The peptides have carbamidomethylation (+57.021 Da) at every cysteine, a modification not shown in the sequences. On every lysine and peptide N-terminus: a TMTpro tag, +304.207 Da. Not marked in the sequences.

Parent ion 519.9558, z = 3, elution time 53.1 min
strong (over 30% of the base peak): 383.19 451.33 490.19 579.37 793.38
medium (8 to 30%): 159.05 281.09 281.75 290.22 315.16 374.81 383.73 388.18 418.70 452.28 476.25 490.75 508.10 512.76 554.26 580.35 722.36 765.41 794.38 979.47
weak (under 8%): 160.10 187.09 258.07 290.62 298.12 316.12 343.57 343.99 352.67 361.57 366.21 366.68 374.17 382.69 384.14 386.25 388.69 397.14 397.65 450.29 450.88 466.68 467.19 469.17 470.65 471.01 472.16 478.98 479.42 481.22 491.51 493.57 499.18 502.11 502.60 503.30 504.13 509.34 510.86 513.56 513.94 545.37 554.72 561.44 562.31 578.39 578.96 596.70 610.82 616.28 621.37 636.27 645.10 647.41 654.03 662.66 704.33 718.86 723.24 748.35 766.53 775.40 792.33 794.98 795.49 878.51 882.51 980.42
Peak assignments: 159.05 is immonium W, 290.22 is y2++, 383.19 is y3++, 388.18 is b5-H2O++, 418.70 is y4++, 451.33 is y1, 452.28 is y1 isotope, 469.17 is y5++, 490.19 is b6++, 512.76 is y6++, 554.26 is b7++, 562.31 is y2-NH3, 579.37 is y2, 580.35 is y2 isotope, 621.37 is b3, 722.36 is b4, 723.24 is b4 isotope, 765.41 is y3, 766.53 is y3 isotope, 793.38 is b5, 794.38 is b5 isotope, 979.47 is b6, 980.42 is b6 isotope
ID: DNSTAWQK [almost certain]
Monoisotopic mass: 1556.8444 Da; Error: +0.7 ppm; Share of listed intensity explained: 67%; Bond coverage: 6 of 7; Observed mass: 1556.846 Da; Order not fixed by the main ion series: D1-N2

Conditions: The sample was sourced from Streptomyces formicae. Experimental condition: material: whole-cell biomass; medium: SFM agar; time: 5 days growth. Protein digestion was performed with trypsin. MS instrument: Orbitrap Eclipse | fragmentation: CID. Expect fragment mass errors of up to 0.5 m/z.